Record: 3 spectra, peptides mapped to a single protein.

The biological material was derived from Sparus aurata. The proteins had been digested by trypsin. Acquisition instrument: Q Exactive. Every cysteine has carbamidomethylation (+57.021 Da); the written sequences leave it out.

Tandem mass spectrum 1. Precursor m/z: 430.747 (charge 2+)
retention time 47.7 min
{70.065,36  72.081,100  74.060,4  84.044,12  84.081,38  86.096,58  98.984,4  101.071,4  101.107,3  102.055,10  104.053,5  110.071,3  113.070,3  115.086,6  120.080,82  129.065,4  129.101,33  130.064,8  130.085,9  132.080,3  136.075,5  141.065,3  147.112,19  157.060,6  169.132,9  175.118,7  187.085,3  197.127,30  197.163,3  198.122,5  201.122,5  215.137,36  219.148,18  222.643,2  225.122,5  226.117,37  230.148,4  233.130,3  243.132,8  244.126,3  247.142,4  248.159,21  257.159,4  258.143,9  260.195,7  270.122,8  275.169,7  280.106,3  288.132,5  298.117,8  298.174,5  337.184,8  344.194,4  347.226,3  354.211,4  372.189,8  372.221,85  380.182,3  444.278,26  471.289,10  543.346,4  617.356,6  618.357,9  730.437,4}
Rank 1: ELFVPQK, 0.99
Explained peaks: 147.112 is y1, 275.169 is y2, 372.221 is y3, 471.289 is y4, 618.357 is y5, 243.132 is b2, 129.101 is y1-H2O, 130.085 is y1-NH3, 257.159 is y2-H2O, 258.143 is y2-NH3, 354.211 is y3-H2O, 225.122 is b2-H2O, 372.189 is b3-H2O, 102.055 is a1, 215.137 is a2, 169.132 is int. VP-CO, 197.127 is int. VP, 198.122 is int. PQ-CO, 219.148 is int. FV-CO, 226.117 is int. PQ, 247.142 is int. FV, 344.194 is int. FVP, 70.065 is imm P, 72.081 is imm V, 84.044 is imm E-H2O, 84.081 is imm K-NH3, 86.096 is imm L/I, 101.071 is imm Q, 101.107 is imm K, 120.080 is imm F

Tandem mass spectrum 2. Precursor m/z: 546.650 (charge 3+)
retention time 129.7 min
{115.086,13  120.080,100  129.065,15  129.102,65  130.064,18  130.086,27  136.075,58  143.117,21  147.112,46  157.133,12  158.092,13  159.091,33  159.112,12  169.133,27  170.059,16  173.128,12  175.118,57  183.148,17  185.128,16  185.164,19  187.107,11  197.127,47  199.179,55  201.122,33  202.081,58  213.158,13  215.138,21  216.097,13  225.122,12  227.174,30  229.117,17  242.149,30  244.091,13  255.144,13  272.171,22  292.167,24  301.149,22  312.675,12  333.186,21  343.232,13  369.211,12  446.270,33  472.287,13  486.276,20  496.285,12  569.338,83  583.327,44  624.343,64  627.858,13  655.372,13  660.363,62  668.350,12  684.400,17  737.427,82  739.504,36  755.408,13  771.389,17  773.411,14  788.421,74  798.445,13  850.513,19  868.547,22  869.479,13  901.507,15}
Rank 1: KPQAAQILQDVLSAR, 0.99
Explained peaks: 175.118 is y1, 333.186 is y3, 446.270 is y4, 660.363 is y6, 788.421 is y7, 901.507 is y8, 496.285 is b5, 624.343 is b6, 312.675 is b6^2, 737.427 is b7, 850.513 is b8, 158.092 is y1-NH3, 771.389 is y7-NH3

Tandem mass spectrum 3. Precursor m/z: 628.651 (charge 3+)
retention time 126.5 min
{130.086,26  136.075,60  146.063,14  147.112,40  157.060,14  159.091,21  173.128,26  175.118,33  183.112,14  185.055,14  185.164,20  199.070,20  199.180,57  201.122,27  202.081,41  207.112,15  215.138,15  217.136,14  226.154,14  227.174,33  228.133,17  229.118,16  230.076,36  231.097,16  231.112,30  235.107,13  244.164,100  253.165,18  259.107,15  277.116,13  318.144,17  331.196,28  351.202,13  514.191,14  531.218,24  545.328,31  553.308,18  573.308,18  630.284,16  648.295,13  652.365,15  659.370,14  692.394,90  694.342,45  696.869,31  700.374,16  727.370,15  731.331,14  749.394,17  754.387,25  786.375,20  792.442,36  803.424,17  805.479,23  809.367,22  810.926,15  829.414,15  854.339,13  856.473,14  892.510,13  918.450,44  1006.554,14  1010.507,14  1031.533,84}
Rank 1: QFGSEVTENSIFSTLPK, 0.99
Explained peaks: 147.112 is y1, 244.164 is y2, 545.328 is y5, 692.394 is y6, 805.479 is y7, 892.510 is y8, 1006.554 is y9, 648.295 is b6, 130.086 is y1-NH3, 226.154 is y2-H2O, 259.107 is b2-NH3, 531.218 is b5-H2O, 630.284 is b6-H2O, 731.331 is b7-H2O

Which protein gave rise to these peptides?
Cysteine--tRNA ligase, cytoplasmic (CARS1, A0A671X7Q2).

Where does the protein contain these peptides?
ELFVPQK (127-133), KPQAAQILQDVLSAR (206-220), QFGSEVTENSIFSTLPK (288-304).

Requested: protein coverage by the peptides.
5% of the sequence (39 out of 832 residues).